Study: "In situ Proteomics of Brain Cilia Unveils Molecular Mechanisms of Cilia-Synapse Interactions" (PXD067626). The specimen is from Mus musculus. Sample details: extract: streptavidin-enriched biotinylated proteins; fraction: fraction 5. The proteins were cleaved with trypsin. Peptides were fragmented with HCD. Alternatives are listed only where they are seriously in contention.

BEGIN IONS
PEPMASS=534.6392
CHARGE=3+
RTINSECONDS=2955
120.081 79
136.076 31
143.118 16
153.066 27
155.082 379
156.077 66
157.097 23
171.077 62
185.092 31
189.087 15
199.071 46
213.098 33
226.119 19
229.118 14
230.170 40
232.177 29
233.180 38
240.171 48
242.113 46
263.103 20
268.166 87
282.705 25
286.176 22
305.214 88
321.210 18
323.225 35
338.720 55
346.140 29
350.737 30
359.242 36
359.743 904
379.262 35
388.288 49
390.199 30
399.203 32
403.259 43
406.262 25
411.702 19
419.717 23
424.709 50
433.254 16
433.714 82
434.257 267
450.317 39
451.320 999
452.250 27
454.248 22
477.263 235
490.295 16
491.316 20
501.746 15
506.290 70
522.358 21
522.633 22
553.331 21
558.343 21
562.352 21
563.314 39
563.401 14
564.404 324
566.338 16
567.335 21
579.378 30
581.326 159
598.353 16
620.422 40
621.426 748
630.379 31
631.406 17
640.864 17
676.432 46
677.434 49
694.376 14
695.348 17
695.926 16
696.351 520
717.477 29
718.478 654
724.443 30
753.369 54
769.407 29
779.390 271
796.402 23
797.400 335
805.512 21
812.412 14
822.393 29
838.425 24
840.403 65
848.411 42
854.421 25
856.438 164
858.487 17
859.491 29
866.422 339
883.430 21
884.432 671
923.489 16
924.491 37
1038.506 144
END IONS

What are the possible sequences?
(+304.21)-EFDTSPGLK(+304.21)
Estimated probability: 99%

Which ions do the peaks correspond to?
y_1: 451.320
y_2: 564.404
y_2²⁺: 282.705
y_3: 621.426
y_4: 718.478
y_4²⁺: 359.743
y_5: 805.512
y_5²⁺: 403.259
b_1: 434.257
b_2: 581.326
b_3: 696.351
b_4: 797.400
b_5: 884.432
b_7: 1038.506
b_2-H2O: 563.314
b_4-H2O: 779.390
b_5-H2O: 866.422
a_1: 406.262
a_2: 553.331
a_4: 769.407
a_5: 856.438
internal-PG: 155.082
internal-SP-CO: 157.097
internal-TS-H2O: 171.077
internal-SP: 185.092
internal-TS: 189.087
internal-SPG: 242.113
internal-FD: 263.103
internal-PGL: 268.166
imm(F): 120.081
intact tag: 305.214

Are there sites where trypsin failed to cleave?
None present.